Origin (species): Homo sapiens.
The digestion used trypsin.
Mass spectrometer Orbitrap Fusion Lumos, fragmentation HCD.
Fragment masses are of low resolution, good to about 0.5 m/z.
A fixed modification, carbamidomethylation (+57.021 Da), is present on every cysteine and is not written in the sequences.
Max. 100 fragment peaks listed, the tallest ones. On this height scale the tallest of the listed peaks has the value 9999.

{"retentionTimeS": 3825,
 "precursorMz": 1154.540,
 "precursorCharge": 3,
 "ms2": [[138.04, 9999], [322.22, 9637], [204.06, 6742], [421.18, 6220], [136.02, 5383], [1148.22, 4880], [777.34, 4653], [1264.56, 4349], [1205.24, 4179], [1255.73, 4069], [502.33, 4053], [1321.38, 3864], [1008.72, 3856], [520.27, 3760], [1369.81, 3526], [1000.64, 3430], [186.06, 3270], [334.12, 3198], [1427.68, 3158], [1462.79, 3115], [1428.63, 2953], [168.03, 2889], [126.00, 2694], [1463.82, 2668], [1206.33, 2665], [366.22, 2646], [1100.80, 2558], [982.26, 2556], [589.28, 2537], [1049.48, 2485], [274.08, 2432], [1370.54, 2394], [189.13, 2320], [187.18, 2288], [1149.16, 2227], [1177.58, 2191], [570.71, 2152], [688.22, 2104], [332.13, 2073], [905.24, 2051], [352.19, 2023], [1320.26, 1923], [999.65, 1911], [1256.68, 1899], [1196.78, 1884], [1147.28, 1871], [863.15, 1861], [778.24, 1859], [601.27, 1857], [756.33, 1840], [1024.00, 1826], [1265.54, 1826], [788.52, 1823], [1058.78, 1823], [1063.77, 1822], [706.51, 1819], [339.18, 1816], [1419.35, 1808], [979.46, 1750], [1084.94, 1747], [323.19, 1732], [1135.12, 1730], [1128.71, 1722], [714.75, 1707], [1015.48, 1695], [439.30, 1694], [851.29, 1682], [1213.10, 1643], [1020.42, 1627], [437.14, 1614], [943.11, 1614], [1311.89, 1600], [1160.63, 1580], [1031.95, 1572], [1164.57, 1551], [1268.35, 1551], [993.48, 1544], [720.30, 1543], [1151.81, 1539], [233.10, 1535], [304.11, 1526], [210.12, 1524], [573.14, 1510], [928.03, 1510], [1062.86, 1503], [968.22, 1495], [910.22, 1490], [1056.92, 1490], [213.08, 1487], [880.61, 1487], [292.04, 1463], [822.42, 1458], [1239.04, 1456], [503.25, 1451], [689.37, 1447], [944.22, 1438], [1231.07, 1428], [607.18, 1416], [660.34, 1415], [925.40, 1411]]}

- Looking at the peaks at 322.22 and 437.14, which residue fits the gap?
  The observed gap, 114.92, agrees with the residue mass of aspartate (D), 115.03.

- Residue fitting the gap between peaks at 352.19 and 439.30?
  Observed 87.11, residue mass 87.03, matched to serine (S).

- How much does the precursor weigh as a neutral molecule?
  3460.598 Da, calculated as (m/z − 1.00728) × 3.

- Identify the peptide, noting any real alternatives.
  {"STYSVSVVETDYDQYALLYSQGSKGPGEDFR": "99%"}

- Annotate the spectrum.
  322.22,y2+ +FR
437.14,y3+ +D
720.30,y6+ +PGE
777.34,y7+ +G
1049.48,y10+ +GSK
1177.58,y11+ +Q
1264.56,y12+ +S
1427.68,y13+ +Y
863.15,y16++ +ALL
1205.24,y21++
1255.73,y22++ +T
1320.26,y23++ +E
880.61,y23+++
1369.81,y24++ +V
1419.35,y25++ +V
1462.79,y26++ +S
189.13,b2+ +ST
352.19,b3+ +Y
439.30,b4+ +S
334.12,b3-H2O+
421.18,b4-H2O+
520.27,b5-H2O+
607.18,b6-H2O+
905.24,b16++ or y8+
1008.72,y18++ or y27+++
136.02,imm(Y)
778.24,y7+ M+1
1265.54,y12+ M+1

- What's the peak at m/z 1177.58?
  Ion: y11+. m/z: 1177.58. Corresponds to the last 11 residues (QGSKGPGEDFR), charge 1+.

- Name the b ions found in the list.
  b2, b3 and b4.